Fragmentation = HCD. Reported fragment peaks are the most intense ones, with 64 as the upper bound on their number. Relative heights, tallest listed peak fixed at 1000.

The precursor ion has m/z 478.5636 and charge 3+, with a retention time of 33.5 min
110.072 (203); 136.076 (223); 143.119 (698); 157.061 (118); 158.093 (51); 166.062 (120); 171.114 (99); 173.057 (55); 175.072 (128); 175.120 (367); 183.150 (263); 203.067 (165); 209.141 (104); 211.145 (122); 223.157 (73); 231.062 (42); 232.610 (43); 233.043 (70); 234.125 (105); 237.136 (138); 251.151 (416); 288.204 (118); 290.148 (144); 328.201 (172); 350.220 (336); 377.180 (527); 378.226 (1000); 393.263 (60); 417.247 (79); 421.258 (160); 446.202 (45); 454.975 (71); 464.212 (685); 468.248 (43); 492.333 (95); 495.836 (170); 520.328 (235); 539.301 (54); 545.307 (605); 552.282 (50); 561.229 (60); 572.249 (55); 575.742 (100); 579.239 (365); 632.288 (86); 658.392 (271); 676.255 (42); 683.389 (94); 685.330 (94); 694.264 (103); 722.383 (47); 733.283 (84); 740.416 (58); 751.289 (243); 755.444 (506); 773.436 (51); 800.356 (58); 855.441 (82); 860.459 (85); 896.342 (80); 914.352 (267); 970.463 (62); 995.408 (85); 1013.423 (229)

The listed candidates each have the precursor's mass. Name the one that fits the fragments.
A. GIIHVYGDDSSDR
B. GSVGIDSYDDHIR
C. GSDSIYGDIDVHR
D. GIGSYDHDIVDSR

GIIHVYGDDSSDR, option A.

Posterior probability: 99%
Interpreted peaks:
- a2, 143.119
- y4, 464.212
- y3, 377.180
- int. IH, 251.151
- y1, 175.120
- y5, 579.239
- int. IHV, 350.220
- y8, 914.352
- y7, 751.289
- b5, 520.328
- y9, 1013.423
- Imm-Y, 136.076
- Imm-H, 110.072
- int. DS, 203.067
- b4, 421.258
- y2, 290.148
- int. HV, 237.136
- int. SS, 175.072
- int. SS-H2O, 157.061
- int. HV-CO, 209.141
- y6, 694.264
- y10^2, 575.742
- b2, 171.114
- a5, 492.333
- b6, 683.389
- y11^2, 632.288
- y9-H2O, 995.408
- y7-H2O, 733.283
- b8, 855.441
- y8-H2O, 896.342
- int. IH-CO, 223.157
- b9, 970.463
- y5-H2O, 561.229
- a4, 393.263
- b7, 740.416
- int. GD, 173.057
- y1-NH3, 158.093
- y4-H2O, 446.202
- y4^2, 232.610
- int. DD, 231.062
- y6-H2O, 676.255